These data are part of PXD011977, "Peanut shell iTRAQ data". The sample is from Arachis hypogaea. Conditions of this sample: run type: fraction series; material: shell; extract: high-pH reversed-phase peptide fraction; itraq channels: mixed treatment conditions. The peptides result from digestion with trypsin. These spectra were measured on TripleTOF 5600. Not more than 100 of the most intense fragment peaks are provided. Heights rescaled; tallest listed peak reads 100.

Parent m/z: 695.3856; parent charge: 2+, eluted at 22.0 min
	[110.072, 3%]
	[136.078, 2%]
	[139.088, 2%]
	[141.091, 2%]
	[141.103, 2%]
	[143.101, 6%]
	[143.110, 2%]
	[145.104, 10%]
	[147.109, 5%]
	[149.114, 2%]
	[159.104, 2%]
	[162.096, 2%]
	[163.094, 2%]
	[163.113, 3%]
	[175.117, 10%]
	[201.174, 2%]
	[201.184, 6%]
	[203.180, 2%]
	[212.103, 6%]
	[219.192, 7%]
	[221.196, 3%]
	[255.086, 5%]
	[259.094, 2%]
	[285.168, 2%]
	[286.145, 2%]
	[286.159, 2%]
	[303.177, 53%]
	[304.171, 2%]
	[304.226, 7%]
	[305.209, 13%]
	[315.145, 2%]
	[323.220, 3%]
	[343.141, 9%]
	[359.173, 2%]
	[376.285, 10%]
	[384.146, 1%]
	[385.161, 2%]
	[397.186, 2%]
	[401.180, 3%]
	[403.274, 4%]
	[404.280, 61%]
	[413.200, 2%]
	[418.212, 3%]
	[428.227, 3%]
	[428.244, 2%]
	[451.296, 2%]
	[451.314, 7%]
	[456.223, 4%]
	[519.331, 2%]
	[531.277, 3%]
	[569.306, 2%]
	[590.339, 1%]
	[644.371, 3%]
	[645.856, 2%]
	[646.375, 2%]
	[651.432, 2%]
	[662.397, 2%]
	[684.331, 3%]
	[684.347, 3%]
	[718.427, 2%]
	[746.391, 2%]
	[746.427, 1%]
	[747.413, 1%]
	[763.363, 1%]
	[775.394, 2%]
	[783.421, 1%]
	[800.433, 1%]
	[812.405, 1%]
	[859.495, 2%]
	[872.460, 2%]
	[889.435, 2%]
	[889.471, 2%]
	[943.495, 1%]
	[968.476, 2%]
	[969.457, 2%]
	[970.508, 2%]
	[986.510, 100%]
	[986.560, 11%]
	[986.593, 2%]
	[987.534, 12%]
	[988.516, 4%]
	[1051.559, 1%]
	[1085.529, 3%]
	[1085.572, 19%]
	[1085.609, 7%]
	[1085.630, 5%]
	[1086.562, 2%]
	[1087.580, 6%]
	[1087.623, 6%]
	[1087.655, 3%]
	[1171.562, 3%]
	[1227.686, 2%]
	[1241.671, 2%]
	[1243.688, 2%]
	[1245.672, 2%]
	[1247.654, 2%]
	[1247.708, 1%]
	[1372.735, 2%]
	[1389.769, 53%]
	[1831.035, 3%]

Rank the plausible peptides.
(itraq8)-VPNMILDQR [very high]

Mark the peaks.
175.117 [y1+ +R], 303.177 [y2+ +Q], 418.212 [y3+ +D], 644.371 [y5+ +IL], 889.471 [y7+ +NM], 986.510 [y8+ +P], 404.280 [b1+ +(itraq8)-V], 746.427 [b4+ +PNM], 859.495 [b5+ +I], 1087.623 [b7+ +LD], 285.168 [y2-H2O+], 401.180 [y3-NH3+], 376.285 [a1+], 212.103 [int(PN)], 343.141 [int(PNM)], 359.173 [int(NMI)]

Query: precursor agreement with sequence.
The error is -13.4 ppm relative to the theoretical m/z of 695.3949.